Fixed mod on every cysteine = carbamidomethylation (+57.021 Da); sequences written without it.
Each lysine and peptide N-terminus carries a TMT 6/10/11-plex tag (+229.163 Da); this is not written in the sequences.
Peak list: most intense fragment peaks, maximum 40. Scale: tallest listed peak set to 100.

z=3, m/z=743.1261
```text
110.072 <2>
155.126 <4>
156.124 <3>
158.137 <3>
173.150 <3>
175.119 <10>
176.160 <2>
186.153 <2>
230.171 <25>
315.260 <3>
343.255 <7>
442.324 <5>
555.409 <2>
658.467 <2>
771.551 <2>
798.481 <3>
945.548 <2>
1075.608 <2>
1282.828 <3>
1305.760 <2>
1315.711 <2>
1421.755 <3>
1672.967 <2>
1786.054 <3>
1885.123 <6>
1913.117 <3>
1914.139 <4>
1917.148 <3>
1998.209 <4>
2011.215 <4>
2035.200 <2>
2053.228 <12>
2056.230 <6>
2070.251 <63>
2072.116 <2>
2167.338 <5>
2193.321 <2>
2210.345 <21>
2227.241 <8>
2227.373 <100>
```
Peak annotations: 175.119: y1; 798.481: y4; 945.548: y5; 1315.711: y8; 1672.967: y9; 1786.054: y10; 1885.123: y11; 343.255: b1; 442.324: b2; 555.409: b3; 1282.828: b7; 315.260: a1; 2227.373: parent; 110.072: imm(H); 230.171: tag ion
Proposed sequence: LVIKNQQFHKER
Match confidence: 0.99
Modifications: only the fixed ones; Formula: C93[13C]12H174N25[15N]3O24; Monoisotopic mass: 2226.3569 Da; Mass error: -0.2 ppm; Intensity explained: 51%; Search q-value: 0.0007; Source protein: Non-POU domain-containing octamer-binding protein (NONO, Q15233); Position in protein: 240-251; Organism: Homo sapiens; Order not fixed by the main ion series: N5-Q7, H9-E11

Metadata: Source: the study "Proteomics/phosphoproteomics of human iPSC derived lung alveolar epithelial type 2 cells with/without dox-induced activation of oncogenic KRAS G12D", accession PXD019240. Taxon: Homo sapiens. Sample details: strain: iPSC line with NKX2-1 GFP and SFTPC tdTomato reporters; material: iPSC-derived alveolar epithelial type 2 cells; genotype: doxycycline-inducible KRAS G12D in AAVS1; extract: whole proteome; tmt mix: doxycycline vs vehicle. Cleavage enzyme: trypsin. Run on Q Exactive HF-X. Where isotope peaks gave a fragment's charge, it was converted to its singly charged m/z.